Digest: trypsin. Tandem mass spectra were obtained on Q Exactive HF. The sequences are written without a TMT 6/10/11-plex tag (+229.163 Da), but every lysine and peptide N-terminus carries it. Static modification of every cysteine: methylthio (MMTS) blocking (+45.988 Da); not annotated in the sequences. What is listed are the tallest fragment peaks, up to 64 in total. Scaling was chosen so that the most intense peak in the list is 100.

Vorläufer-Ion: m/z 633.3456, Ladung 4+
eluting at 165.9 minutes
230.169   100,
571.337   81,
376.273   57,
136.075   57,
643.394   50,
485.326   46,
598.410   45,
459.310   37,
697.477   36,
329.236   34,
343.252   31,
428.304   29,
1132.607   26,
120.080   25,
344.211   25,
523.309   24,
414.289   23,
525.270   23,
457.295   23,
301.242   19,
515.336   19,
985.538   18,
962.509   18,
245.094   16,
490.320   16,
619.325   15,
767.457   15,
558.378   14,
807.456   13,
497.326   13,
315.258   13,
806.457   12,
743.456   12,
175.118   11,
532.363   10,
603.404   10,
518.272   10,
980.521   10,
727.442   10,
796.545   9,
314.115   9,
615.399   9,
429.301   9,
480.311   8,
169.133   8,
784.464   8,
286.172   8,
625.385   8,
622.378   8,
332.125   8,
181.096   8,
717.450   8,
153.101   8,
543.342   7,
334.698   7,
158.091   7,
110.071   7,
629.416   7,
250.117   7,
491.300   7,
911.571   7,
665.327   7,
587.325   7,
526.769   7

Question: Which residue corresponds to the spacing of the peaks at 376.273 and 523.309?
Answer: For a gap of 147.036, the match is methionine (M) with oxidation, with residue mass 147.035.

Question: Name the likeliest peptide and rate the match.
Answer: VVSQYSSLLSPM[Oxidation]SVNAVM[Oxidation]K
ID confidence: 99%
Other contenders: none close

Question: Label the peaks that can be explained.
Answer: y1 = 376.273, y2 = 523.309, y3 = 622.378, y5 = 807.456, y9 2+ = 619.325, b1 = 329.236, b2 = 428.304, b3 = 515.336, b4 = 643.394, b5 = 806.457, b7 = 980.521, y2-CH4SO = 459.310, y3-CH4SO = 558.378, y4-CH4SO = 629.416, y5-CH4SO = 743.456, y9-CH4SO 2+ = 587.325, b3-H2O = 497.326, b4-H2O = 625.385, b7-H2O = 962.509, a1 = 301.242, a4 = 615.399, internal SPM[Oxidation]-H2O = 314.115, internal SPM[Oxidation] = 332.125, imm(Y) = 136.075, intact tag = 230.169

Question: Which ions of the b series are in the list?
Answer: b1, b2, b3, b4, b5 and b7.

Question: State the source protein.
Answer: T-complex protein 1 subunit delta (Cct4, P80315, Mus musculus), residues 175 to 193 (shared; other genes: 1).

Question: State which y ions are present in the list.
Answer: y1, y2, y3, y5 and y9.